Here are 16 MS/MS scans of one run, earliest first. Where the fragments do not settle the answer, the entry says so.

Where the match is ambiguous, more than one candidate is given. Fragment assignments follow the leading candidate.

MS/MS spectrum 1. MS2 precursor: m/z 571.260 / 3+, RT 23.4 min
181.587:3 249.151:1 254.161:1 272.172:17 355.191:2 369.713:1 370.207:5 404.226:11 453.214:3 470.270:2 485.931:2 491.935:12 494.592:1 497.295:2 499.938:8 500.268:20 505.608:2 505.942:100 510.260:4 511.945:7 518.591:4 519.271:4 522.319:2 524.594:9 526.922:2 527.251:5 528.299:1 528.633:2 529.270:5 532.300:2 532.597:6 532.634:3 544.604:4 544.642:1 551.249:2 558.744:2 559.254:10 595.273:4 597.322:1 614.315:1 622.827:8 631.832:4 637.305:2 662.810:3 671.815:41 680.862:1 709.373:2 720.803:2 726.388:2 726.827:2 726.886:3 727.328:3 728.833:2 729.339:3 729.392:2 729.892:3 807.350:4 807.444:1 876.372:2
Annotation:
y2: 272.172
y4: 595.273
y6: 807.350
b3²⁺: 369.713
b4²⁺: 453.214
b6²⁺: 559.254
b7²⁺: 637.305
b8²⁺: 720.803
y2-H2O: 254.161
y4-H3PO4: 497.295
y4-H3PO4²⁺: 249.151
y6-H3PO4: 709.373
y6-H3PO4²⁺: 355.191
y7-H3PO4: 876.372
b4-H3PO4: 807.444
b4-H3PO4²⁺: 404.226
b6-H3PO4²⁺: 510.260
b8-H3PO4²⁺: 671.815
Candidate: (+304.21)-YRNS(+79.97)PDRS(+79.97)PR, 99%

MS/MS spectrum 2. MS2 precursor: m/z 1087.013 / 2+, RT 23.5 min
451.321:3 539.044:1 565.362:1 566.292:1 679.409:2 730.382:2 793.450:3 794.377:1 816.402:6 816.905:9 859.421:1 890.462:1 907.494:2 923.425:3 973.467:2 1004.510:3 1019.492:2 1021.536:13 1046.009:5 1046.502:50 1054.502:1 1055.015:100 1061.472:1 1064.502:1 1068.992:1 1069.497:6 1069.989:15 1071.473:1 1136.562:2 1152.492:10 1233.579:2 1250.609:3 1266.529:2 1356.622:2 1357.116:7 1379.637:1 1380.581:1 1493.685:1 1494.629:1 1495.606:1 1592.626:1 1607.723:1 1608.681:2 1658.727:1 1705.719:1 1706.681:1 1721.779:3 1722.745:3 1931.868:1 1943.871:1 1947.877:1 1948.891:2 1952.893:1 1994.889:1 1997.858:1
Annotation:
y1: 451.321
y2: 565.362
y3: 679.409
y4: 793.450
y5: 907.494
y6: 1021.536
y7: 1136.562
y8: 1250.609
y9: 1379.637
y10: 1493.685
y11: 1607.723
y12: 1721.779
b2: 566.292
b4: 794.377
b5: 923.425
b7: 1152.492
b8: 1266.529
b9: 1380.581
b10: 1494.629
b11: 1608.681
y5-NH3: 890.462
y6-NH3: 1004.510
y8-NH3: 1233.579
b4-CH4SO: 730.382
b5-CH4SO: 859.421
b6-CH4SO: 973.467
parent-CH4SO²⁺: 1055.015
Candidate: (+304.21)-M(+15.99)NNNENDNNNNNK(+304.21), 99%

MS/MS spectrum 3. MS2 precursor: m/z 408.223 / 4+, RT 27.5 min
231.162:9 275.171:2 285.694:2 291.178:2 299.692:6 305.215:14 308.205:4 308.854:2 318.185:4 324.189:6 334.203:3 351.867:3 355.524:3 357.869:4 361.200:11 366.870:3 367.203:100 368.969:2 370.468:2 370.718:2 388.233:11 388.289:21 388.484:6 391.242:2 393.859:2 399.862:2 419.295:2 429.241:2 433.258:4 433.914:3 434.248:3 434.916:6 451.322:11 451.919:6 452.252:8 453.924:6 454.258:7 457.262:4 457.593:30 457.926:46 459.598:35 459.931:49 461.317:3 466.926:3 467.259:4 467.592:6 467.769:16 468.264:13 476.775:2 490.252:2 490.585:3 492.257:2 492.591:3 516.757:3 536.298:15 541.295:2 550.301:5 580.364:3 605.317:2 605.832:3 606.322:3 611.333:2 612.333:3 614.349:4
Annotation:
y1: 451.322
y2: 580.364
y4²⁺: 433.258
y5²⁺: 516.757
b1: 461.317
b1²⁺: 231.162
b2²⁺: 299.692
b6³⁺: 393.859
y5-H3PO4²⁺: 467.769
y6-H3PO4²⁺: 536.298
b2-NH3²⁺: 291.178
b3-H3PO4²⁺: 334.203
b5-H3PO4²⁺: 476.775
b6-H3PO4²⁺: 541.295
cleaved tag: 305.215
Candidate: (+304.21)-RHS(+79.97)REEK(+304.21), 90%

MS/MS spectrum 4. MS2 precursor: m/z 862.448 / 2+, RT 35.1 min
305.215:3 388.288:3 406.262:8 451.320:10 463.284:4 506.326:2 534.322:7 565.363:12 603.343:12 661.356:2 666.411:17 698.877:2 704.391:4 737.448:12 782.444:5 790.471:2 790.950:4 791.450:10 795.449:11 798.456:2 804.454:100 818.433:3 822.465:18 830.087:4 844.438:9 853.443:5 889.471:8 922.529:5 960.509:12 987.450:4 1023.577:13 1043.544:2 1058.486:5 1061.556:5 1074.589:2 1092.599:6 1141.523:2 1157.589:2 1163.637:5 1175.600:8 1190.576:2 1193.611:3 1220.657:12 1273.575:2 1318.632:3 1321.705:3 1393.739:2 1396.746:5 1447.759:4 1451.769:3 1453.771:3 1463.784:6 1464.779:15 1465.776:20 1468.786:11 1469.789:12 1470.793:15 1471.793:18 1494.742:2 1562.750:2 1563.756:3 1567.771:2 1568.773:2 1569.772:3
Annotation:
y1: 451.320
y2: 565.363
y3: 666.411
y4: 737.448
y6: 922.529
y7: 1023.577
y8: 1190.576
y10: 1318.632
b1: 406.262
b2: 463.284
b3: 534.322
b7: 987.450
b8: 1058.486
b10: 1273.575
y5-H2O: 790.471
y8-H3PO4: 1092.599
y9-H3PO4: 1163.637
y10-H3PO4: 1220.657
b4-H3PO4: 603.343
b5-H3PO4: 704.391
b6-H3PO4: 818.433
b7-H3PO4: 889.471
b8-H3PO4: 960.509
b9-H3PO4: 1061.556
b9-H2O: 1141.523
b10-H3PO4: 1175.600
a3: 506.326
parent-H2O²⁺: 853.443
cleaved tag: 305.215
Candidate: (+304.21)-TGAS(+79.97)TNAATNK(+304.21), 95%

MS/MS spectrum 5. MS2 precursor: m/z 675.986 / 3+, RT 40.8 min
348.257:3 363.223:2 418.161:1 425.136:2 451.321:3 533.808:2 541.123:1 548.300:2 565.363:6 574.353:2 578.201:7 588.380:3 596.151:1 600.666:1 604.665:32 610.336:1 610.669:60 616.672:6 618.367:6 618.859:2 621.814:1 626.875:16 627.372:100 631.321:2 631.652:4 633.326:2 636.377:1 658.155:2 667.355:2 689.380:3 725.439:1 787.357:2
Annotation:
y1: 451.321
y2: 588.380
y3: 725.439
y3²⁺: 363.223
y6²⁺: 533.808
b3-H3PO4: 548.300
Candidate: (+304.21)-SS(+79.97)SFS(+79.97)NNIHHK(+304.21), 30%; (+304.21)-S(+79.97)SSFS(+79.97)NNIHHK(+304.21), 30%; (+304.21)-SSS(+79.97)FS(+79.97)NNIHHK(+304.21), 25%
The doubt is over which residue is modified.

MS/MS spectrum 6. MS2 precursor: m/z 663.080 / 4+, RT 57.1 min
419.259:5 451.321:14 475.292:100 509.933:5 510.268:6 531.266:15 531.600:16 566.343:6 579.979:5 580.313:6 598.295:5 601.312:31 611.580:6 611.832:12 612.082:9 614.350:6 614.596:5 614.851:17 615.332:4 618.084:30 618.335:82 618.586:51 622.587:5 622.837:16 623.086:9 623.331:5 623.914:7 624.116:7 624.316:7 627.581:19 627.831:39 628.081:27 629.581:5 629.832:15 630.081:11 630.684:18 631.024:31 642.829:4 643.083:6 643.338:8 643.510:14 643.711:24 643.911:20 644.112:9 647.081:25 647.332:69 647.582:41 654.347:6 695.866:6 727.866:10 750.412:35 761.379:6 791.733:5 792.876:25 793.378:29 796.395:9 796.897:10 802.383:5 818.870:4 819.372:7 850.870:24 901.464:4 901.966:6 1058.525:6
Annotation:
y1: 451.321
y2: 566.343
y5²⁺: 475.292
y8²⁺: 654.347
y9²⁺: 727.866
y10²⁺: 796.395
y10³⁺: 531.266
y12²⁺: 901.464
y12³⁺: 601.312
b1: 419.259
b6: 1058.525
b7²⁺: 598.295
b11²⁺: 850.870
y9-CH4SO²⁺: 695.866
b4-H3PO4: 750.412
parent-CH4SO⁴⁺: 647.081
y10³⁺ M+1: 531.600
parent-CH4SO⁴⁺ M+1: 647.332
parent-CH4SO⁴⁺ M+2: 647.582
y10²⁺ M+1: 796.897
y12²⁺ M+1: 901.966
Candidate: (+304.21)-NFTT(+79.97)PIHM(+15.99)NEDNRIDK(+304.21), 70%; (+304.21)-NFT(+79.97)TPIHM(+15.99)NEDNRIDK(+304.21), 25%
The doubt is over which residue is modified.

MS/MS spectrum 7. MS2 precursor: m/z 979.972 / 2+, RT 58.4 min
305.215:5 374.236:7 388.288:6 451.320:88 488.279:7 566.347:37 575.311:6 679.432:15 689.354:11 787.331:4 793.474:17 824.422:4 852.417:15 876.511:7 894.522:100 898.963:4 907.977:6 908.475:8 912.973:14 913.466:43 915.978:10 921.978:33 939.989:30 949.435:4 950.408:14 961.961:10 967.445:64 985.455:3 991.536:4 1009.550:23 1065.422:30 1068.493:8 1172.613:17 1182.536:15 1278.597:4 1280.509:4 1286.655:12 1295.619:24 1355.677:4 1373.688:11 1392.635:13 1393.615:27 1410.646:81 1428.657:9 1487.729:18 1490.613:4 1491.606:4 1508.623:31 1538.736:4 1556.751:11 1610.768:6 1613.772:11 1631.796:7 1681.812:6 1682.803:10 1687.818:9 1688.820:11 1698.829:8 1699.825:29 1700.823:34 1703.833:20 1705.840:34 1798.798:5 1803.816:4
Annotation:
y1: 451.320
y2: 566.347
y3: 679.432
y4: 793.474
y5: 894.522
y6: 1009.550
y7: 1172.613
y8: 1286.655
y9: 1373.688
y10: 1487.729
b4: 787.331
b6: 1065.422
b8: 1280.509
b10: 1508.623
y5-H2O: 876.511
y6-H2O: 991.536
y9-H2O: 1355.677
b2-H3PO4: 488.279
b3-H3PO4: 575.311
b4-H3PO4: 689.354
b5-H3PO4: 852.417
b6-H3PO4: 967.445
b7-H3PO4: 1068.493
b8-H3PO4: 1182.536
b9-H3PO4: 1295.619
b10-H3PO4: 1410.646
b10-H2O: 1490.613
b10-NH3: 1491.606
cleaved tag: 305.215
Candidate: (+304.21)-S(+79.97)NSNYDTNIDK(+304.21), 99%

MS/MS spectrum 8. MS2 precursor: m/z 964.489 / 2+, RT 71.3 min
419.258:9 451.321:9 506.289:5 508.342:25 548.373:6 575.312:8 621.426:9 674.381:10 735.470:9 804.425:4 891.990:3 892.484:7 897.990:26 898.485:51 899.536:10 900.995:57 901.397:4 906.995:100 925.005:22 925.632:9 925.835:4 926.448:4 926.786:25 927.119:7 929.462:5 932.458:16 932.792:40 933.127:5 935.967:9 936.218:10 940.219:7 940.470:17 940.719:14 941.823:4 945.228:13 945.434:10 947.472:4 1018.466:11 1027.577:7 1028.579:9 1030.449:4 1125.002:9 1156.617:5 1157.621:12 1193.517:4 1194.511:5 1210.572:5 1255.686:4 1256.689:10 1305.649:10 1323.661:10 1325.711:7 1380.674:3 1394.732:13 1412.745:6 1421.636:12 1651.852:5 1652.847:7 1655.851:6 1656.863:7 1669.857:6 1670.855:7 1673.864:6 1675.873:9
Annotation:
y1: 451.321
y2: 508.342
y3: 621.426
y4: 735.470
y6: 1027.577
y7: 1156.617
y8: 1255.686
b1: 419.258
b2: 506.289
b5: 901.397
b6: 1030.449
b7: 1193.517
b3-H3PO4: 575.312
b4-H3PO4: 674.381
b6-H3PO4: 932.458
y6 M+1: 1028.579
b7 M+1: 1194.511
Candidate: (+304.21)-NSS(+79.97)VEEYNIGK(+304.21), 98%

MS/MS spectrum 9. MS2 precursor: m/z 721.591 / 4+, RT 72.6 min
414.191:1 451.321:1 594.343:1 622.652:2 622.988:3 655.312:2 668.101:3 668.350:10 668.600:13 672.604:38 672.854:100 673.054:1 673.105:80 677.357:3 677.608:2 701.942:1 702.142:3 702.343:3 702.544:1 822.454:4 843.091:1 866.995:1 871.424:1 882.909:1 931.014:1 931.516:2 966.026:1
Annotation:
b3: 594.343
b5: 822.454
b11²⁺: 931.014
b11²⁺ M+1: 931.516
Candidate: (+304.21)-STTLDSLYNK(+304.21)ES(+79.97)S(+79.97)NDRER, 15%; (+304.21)-STTLDS(+79.97)LYNK(+304.21)ES(+79.97)SNDRER, 15%; (+304.21)-STTLDS(+79.97)LYNK(+304.21)ESS(+79.97)NDRER, 15%
The doubt is over which residue is modified.

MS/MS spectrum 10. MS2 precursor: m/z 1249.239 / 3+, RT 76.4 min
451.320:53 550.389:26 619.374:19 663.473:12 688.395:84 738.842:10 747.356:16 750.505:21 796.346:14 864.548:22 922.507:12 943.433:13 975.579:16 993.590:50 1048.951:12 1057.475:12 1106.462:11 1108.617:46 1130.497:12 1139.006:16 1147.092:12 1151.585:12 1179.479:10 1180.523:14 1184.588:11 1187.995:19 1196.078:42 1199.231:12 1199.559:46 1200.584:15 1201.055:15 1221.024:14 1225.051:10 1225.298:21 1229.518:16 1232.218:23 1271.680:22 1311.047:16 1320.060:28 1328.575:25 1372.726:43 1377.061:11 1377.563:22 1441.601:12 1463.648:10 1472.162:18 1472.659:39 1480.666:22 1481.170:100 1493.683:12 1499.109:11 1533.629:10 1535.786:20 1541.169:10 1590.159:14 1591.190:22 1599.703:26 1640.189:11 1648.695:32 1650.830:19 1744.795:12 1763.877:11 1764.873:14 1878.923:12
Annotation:
y1: 451.320
y2: 550.389
y3: 663.473
y4: 750.505
y5: 864.548
y6: 993.590
y7: 1108.617
y8: 1271.680
y9: 1372.726
y10: 1535.786
y12: 1763.877
y22²⁺: 1480.666
b3: 619.374
b11²⁺: 796.346
b15²⁺: 1048.951
b20²⁺: 1377.061
y6-H2O: 975.579
y22-NH3²⁺: 1472.162
b4-H3PO4: 688.395
b6-H3PO4: 922.507
b11-H3PO4²⁺: 747.356
b19-NH3²⁺: 1311.047
b24-NH3²⁺: 1590.159
b20²⁺ M+1: 1377.563
y22-NH3²⁺ M+1: 1472.659
y12 M+1: 1764.873
Candidate: (+304.21)-SLNS(+79.97)PHNNNNDNYNNNYTYDENSLVK(+304.21), 98%

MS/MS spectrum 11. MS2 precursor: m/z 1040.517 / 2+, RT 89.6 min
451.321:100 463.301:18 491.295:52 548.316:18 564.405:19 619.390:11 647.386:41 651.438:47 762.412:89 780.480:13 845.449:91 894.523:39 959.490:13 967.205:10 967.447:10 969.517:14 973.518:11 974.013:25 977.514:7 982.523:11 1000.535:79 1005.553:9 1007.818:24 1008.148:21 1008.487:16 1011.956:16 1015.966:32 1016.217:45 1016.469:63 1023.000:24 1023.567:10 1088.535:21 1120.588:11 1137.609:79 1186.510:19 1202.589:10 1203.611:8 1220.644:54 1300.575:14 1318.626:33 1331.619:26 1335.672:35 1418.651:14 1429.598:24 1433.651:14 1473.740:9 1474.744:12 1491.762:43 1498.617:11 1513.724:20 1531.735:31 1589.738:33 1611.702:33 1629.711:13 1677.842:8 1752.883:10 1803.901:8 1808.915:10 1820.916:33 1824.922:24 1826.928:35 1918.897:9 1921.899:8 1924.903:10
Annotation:
y1: 451.321
y2: 564.405
y3: 651.438
y4: 780.480
y5: 894.523
y6: 1023.567
y7: 1137.609
y8: 1318.626
y9: 1433.651
y11: 1589.738
b1: 491.295
b2: 548.316
b3: 647.386
b4: 762.412
b7: 1186.510
b9: 1429.598
b11: 1629.711
y6-H2O: 1005.553
y7-NH3: 1120.588
y8-H3PO4: 1220.644
y9-H3PO4: 1335.672
y11-H3PO4: 1491.762
b5-H3PO4: 845.449
b6-H3PO4: 959.490
b7-H3PO4: 1088.535
b8-H3PO4: 1202.589
b9-H3PO4: 1331.619
b10-H3PO4: 1418.651
b10-H2O: 1498.617
b11-H3PO4: 1531.735
b11-H2O: 1611.702
a1: 463.301
a3: 619.390
Candidate: (+304.21)-WGVDT(+79.97)NENESIK(+304.21), 99%

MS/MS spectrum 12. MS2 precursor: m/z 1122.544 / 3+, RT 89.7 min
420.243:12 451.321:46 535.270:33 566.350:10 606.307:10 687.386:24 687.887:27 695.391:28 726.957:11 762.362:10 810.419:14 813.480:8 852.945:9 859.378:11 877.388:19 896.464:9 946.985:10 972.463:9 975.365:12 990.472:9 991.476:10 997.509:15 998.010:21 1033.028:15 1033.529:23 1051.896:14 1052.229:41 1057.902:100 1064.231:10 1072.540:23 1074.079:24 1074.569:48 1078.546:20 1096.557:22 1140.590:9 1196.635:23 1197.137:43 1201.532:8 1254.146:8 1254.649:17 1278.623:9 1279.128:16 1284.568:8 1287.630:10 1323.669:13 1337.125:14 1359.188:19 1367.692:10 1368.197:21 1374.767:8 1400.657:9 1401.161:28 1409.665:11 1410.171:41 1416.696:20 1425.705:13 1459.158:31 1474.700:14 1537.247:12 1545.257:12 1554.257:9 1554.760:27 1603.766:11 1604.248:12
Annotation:
y1: 451.321
y2: 566.350
y3: 695.391
y4: 810.419
y6²⁺: 687.386
b1: 420.243
b2: 535.270
b3: 606.307
b6: 975.365
b8: 1201.532
b5-H3PO4: 762.362
b6-H3PO4: 877.388
b7-H3PO4: 990.472
b9-H2O: 1284.568
y6²⁺ M+1: 687.887
b7-H3PO4 M+1: 991.476
Candidate: (+304.21)-DDASS(+79.97)DILTATTSTNDMK(+304.21)DEDK(+304.21), 50%; (+304.21)-DDAS(+79.97)SDILTATTSTNDMK(+304.21)DEDK(+304.21), 50%
The doubt is over which residue is modified.

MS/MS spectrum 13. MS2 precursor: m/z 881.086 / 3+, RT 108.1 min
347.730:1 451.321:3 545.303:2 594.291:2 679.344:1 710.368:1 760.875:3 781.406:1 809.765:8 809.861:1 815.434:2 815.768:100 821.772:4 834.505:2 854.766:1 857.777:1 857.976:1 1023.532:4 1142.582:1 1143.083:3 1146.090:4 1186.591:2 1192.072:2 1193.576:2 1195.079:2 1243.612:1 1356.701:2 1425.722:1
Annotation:
y1: 451.321
y3²⁺: 347.730
y10²⁺: 809.861
b3: 710.368
b4: 781.406
b6: 1023.532
b7: 1186.591
b8: 1243.612
b9: 1356.701
y7-H3PO4²⁺: 594.291
y9-H3PO4²⁺: 679.344
y10-H3PO4²⁺: 760.875
b10-H3PO4: 1425.722
Candidate: (+304.21)-FEEALEYGIS(+79.97)QES(+79.97)SRK(+304.21), 75%; (+304.21)-FEEALEYGIS(+79.97)QESS(+79.97)RK(+304.21), 15%; (+304.21)-FEEALEYGISQES(+79.97)S(+79.97)RK(+304.21), 10%
The doubt is over which residue is modified.

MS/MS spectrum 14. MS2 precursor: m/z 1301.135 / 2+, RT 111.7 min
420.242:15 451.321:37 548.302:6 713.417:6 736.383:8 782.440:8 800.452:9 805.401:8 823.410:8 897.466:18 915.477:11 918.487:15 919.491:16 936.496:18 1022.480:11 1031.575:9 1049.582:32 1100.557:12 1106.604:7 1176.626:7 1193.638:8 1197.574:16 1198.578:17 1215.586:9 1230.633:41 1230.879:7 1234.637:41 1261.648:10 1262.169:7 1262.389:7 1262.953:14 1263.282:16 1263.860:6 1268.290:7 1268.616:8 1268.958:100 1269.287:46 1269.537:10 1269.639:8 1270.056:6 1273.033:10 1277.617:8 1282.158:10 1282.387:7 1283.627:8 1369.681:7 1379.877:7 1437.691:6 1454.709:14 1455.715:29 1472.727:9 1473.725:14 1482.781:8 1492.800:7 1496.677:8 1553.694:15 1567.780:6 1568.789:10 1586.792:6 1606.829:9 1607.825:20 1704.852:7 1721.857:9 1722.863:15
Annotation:
y1: 451.321
y3: 713.417
b1: 420.242
b2: 548.302
b4: 736.383
b5: 823.410
b6: 936.496
b7: 1049.582
b8: 1106.604
b9: 1193.638
b13: 1606.829
b14: 1721.857
y4-H3PO4: 782.440
y5-H3PO4: 897.466
y8-H3PO4: 1197.574
y11-H3PO4: 1454.709
b5-H2O: 805.401
b6-H2O: 918.487
b7-H2O: 1031.575
b6-H2O M+1: 919.491
y8-H3PO4 M+1: 1198.578
b14 M+1: 1722.863
Candidate: (+304.21)-DQSTSIIGSLGQDDS(+79.97)FDK(+304.21), 95%

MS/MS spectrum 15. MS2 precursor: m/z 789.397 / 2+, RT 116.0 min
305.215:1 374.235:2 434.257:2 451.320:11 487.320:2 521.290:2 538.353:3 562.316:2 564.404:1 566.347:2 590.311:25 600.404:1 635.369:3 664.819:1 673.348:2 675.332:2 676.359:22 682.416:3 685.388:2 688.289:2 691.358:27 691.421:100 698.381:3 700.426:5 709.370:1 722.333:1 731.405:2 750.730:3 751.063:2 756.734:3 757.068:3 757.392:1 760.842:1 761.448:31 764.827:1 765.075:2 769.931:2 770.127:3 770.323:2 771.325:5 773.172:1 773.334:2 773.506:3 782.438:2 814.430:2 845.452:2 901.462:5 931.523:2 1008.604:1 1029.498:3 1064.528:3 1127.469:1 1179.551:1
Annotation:
y1: 451.320
y2: 566.347
b3: 698.381
b4: 845.452
b6: 1127.469
y3-H3PO4: 635.369
y4-H3PO4: 782.438
y6-H3PO4: 1008.604
b2-H3PO4: 487.320
b3-H3PO4: 600.404
b6-H3PO4: 1029.498
cleaved tag: 305.215
Candidate: (+304.21)-S(+79.97)LLFS(+79.97)DK(+304.21), 90%

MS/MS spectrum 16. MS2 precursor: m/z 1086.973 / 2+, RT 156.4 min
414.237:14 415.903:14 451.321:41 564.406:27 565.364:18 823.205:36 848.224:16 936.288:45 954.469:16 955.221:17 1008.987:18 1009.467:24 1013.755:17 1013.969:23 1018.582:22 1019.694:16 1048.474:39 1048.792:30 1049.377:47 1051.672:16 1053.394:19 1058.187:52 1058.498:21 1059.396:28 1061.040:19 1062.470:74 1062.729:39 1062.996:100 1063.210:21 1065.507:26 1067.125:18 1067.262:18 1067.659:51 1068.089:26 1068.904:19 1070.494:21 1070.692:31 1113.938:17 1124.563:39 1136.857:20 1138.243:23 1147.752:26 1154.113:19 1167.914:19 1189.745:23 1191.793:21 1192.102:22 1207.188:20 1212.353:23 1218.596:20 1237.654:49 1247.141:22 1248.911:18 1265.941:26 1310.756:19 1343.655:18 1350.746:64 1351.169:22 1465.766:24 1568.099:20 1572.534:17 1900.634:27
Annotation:
y6: 823.205
y7: 936.288
y8: 1049.377
b2: 565.364
b5: 954.469
b7: 1124.563
b8: 1237.654
b9: 1350.746
b10: 1465.766
Candidate: (+304.21)-IFNDC(+57.02)GLLLDDDTDY(+79.97), 80%; (+304.21)-IFNDC(+57.02)GLLLDDDT(+79.97)DY, 5%
The doubt is over which residue is modified.

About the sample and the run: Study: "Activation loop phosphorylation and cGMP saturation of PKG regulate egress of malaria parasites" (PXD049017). The origin of the sample is Plasmodium falciparum 3D7. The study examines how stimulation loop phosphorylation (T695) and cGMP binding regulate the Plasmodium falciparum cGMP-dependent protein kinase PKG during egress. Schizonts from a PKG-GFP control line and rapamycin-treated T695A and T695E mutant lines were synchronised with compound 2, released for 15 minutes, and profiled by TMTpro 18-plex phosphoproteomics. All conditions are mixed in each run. The digestion used trypsin. Acquisition details: instrument Orbitrap Eclipse, fragmentation CID.